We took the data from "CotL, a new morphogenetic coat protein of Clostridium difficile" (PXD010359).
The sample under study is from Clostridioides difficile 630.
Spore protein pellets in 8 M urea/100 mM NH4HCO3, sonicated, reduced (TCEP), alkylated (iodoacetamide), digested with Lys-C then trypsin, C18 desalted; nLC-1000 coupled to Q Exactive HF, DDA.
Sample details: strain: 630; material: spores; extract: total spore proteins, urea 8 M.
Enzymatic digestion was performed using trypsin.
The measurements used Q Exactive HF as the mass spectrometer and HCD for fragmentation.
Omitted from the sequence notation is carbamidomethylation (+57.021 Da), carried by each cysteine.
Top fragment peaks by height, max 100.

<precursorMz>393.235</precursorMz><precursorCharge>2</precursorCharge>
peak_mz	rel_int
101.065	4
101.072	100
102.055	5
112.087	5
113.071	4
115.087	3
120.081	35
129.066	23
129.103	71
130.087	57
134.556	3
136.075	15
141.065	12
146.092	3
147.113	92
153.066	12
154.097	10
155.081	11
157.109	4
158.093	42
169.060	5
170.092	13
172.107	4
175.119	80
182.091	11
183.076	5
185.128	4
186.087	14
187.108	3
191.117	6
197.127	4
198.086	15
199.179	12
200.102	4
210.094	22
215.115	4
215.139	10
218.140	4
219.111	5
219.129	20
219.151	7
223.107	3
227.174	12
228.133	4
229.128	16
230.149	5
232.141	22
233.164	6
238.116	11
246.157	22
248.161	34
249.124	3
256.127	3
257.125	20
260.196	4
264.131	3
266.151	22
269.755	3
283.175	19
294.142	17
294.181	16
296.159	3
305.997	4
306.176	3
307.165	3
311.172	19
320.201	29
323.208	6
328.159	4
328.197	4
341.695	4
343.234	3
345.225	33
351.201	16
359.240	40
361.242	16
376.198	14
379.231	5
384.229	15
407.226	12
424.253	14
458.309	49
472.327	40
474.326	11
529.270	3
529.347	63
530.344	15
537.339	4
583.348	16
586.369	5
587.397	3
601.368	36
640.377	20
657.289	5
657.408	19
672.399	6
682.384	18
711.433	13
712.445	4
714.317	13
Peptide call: GAQAIIGR
Estimated confidence: confident, 99%
Not ruled out: none found
Modified residues: none
Elemental formula: C33H60N12O10
Calculated mass: 784.4555 Da
Share of listed intensity explained: 33%
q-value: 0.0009
From protein: Transcriptional regulator, sigma-54-dependent (CD630_23830, Q181W8)
Protein's organism: Clostridioides difficile
Observed mass: 784.455 Da
Peak labels: 175.119 -> y1, 232.141 -> y2, 345.225 -> y3, 458.309 -> y4, 529.347 -> y5, 657.408 -> y6, 129.066 -> b2, 257.125 -> b3, 328.159 -> b4, 157.109 -> y1-H2O, 158.093 -> y1-NH3, 215.115 -> y2-NH3, 328.197 -> y3-NH3, 640.377 -> y6-NH3, 101.072 -> a2, 229.128 -> a3, 384.229 -> precursor-H2O++, 112.087 -> immonium R-NH3